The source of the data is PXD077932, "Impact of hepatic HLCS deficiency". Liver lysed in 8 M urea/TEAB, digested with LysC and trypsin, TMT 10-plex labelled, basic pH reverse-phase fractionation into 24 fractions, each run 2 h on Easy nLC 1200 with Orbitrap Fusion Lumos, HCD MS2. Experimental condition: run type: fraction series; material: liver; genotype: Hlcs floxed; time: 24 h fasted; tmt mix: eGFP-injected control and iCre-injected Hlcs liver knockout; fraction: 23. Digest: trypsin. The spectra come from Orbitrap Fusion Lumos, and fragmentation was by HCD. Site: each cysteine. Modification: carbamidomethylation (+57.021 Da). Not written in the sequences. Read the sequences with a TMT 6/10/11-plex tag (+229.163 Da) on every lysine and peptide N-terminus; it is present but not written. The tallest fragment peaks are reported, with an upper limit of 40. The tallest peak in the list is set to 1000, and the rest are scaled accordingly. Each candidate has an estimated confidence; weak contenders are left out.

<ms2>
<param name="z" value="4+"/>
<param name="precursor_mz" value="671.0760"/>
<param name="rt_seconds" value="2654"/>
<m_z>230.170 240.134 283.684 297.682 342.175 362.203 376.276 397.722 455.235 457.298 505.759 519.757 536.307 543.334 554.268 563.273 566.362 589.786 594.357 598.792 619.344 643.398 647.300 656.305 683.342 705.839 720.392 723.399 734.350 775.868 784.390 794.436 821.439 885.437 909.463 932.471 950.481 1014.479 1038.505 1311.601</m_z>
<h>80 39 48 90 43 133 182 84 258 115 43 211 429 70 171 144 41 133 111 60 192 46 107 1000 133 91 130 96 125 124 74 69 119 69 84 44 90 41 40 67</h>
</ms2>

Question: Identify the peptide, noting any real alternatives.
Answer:
1) GLGHEADESADVGTVETTM(+15.99)CK [confident, 99%]

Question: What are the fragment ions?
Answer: 230.170: intact tag, 297.682: b_4 2+, 342.175: y_3 2+, 362.203: b_5 2+, 376.276: y_1, 397.722: b_6 2+, 455.235: b_7 2+, 457.298: b_3, 519.757: b_8 2+, 536.307: y_2, 554.268: b_9-H2O 2+, 563.273: b_9 2+, 566.362: a_4, 589.786: b_10-H2O 2+, 594.357: b_4, 598.792: b_10 2+, 619.344: y_3-CH4SO, 647.300: b_11-H2O 2+, 656.305: b_11 2+, 683.342: y_3, 705.839: b_12 2+, 720.392: y_4-CH4SO, 723.399: b_5, 734.350: b_13 2+, 775.868: b_14-H2O 2+, 784.390: y_4, 794.436: b_6, 821.439: y_5-CH4SO, 885.437: y_5, 909.463: b_7, 950.481: y_6-CH4SO, 1014.479: y_6, 1038.505: b_8, 1311.601: b_11

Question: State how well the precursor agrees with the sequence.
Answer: With a calculated m/z of 671.0754, the error comes to +0.9 ppm.

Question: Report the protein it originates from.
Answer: Interferon gamma inducible protein 47 (Ifi47, Q99M59), residues 96 to 116.

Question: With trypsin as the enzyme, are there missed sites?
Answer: Count: 0.